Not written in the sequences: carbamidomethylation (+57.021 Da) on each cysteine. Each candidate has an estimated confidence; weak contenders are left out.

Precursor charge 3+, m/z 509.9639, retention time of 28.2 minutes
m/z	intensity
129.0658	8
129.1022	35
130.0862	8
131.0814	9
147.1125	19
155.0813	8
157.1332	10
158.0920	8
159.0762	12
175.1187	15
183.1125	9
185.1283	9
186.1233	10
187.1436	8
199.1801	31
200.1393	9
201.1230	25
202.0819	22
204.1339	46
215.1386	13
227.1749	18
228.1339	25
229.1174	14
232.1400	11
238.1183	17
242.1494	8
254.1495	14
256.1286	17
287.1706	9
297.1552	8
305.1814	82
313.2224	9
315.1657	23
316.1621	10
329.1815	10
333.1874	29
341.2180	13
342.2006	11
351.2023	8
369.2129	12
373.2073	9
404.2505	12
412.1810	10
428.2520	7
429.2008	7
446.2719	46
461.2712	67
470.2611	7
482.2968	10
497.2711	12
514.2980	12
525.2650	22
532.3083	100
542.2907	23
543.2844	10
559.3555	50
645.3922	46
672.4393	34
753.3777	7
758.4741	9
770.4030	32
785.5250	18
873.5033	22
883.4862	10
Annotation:
ion	m/z
y1 +K	147.1125
y2 +G	204.1339
y3 +T	305.1814
y4 +V	404.2505
y5 +G	461.2712
y6 +A	532.3083
y7 +L	645.3922
y8 +I	758.4741
y9 +D	873.5033
b2 +AG	129.0658
b3 +V	228.1339
b4 +S	315.1657
b6 +NL	542.2907
b8 +LD	770.4030
b9 +I	883.4862
y1-18	129.1022
y1-17	130.0862
y2-18	186.1233
y3-18	287.1706
y6-18	514.2980
y9-18(2+)	428.2520
b4-18	297.1552
b5-17	412.1810
b6-17	525.2650
b8-17	753.3777
a3	200.1393
internal LA-28	157.1332
internal VT-18	183.1125
internal LA	185.1283
internal LL-28	199.1801
internal VT	201.1230
internal SN	202.0819
internal LL	227.1749
internal LD	229.1174
internal LAG	242.1494
internal AGVT	329.1815
internal NLL	341.2180
internal LLD	342.2006
Possible identities:
* AGVSNLLDILAGVTGK | 99%
Elemental formula: C67H118N18O22
Theoretical neutral mass: 1526.8668 Da
Precursor error: +2.0 ppm
Share of listed intensity explained: 68%
Backbone bonds with an ion: 13 of 15
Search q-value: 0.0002
Measured neutral mass: 1526.870 Da
Another precursor seems to contribute: ASITPGTILIILTGR (3+, m/z 509.32): b2 159.0762, y1 175.1187, y2 232.1400, y3 333.1874, b4 373.2073, y4 446.2719, b5 470.2611, y5 559.3555, y6 672.4393, y7 785.5250

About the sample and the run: Digestion protease: trypsin. Spectra from Q Exactive HF, fragmentation method HCD.